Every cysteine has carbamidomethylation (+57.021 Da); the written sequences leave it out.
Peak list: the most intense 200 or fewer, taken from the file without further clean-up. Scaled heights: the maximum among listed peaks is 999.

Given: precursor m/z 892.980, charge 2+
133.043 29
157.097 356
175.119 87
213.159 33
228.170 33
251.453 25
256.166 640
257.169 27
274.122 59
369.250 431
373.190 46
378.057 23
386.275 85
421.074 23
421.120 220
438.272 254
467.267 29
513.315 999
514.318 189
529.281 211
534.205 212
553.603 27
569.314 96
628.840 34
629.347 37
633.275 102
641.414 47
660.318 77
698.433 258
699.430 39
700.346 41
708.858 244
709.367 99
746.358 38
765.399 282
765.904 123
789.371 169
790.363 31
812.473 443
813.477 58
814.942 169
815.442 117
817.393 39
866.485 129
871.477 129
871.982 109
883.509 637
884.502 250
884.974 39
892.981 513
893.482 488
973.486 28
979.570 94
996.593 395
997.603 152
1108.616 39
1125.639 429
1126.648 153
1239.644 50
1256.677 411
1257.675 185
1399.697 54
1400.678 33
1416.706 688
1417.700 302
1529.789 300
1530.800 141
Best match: (+43.01)-LVLCMELANGKPQIR
Confidence in the match: 0.90
Not ruled out: none
Mods: carbamylation on the N-terminus; Molecular formula: C76H133N23O22S2; Calculated mass: 1783.9437 Da; Cleavages seen: 12 of 14; Source protein: ADAMTS-like protein 2 (Adamtsl2, Q7TSK7); Precursor neutral mass: 1783.945 Da; Residues whose order the peaks leave open: P12-I14
Fragment assignments: 175.119: y1, 513.315: y4, 641.414: y5, 698.433: y6, 812.473: y7, 883.509: y8, 996.593: y9, 1125.639: y10, 1256.677: y11, 628.840: y11²⁺, 1416.706: y12, 708.858: y12²⁺, 1529.789: y13, 765.399: y13²⁺, 814.942: y14²⁺, 157.097: b1, 256.166: b2, 369.250: b3, 529.281: b4, 660.318: b5, 789.371: b6, 973.486: b8, 866.485: y8-NH3, 979.570: y9-NH3, 1108.616: y10-NH3, 1239.644: y11-NH3, 700.346: y12-NH3²⁺, 228.170: a2, 892.981: precursor²⁺, 213.159: internal VL, 274.122: internal LC, 373.190: internal VLC, 421.120: internal CME, 534.205: internal LCME, 133.043: C(cam) immonium, 257.169: b2 13C, 514.318: y4 13C, 629.347: y11²⁺ 13C, 765.904: y13²⁺ 13C, 813.477: y7 13C, 815.442: y14²⁺ 13C, 893.482: precursor²⁺ 13C, 997.603: y9 13C, 1126.648: y10 13C, 1257.675: y11 13C, 1417.700: y12 13C, 1530.800: y13 13C

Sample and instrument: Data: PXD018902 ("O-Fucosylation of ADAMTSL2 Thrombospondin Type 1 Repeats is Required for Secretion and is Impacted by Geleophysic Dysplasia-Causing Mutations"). The analysed material came from Mus musculus. Recorded for this sample: strain: HEK293T (expression host); material: purified recombinant ADAMTSL2-Myc-6xHis protein. For digestion, trypsin was used. Acquisition details: instrument Q Exactive, fragmentation HCD.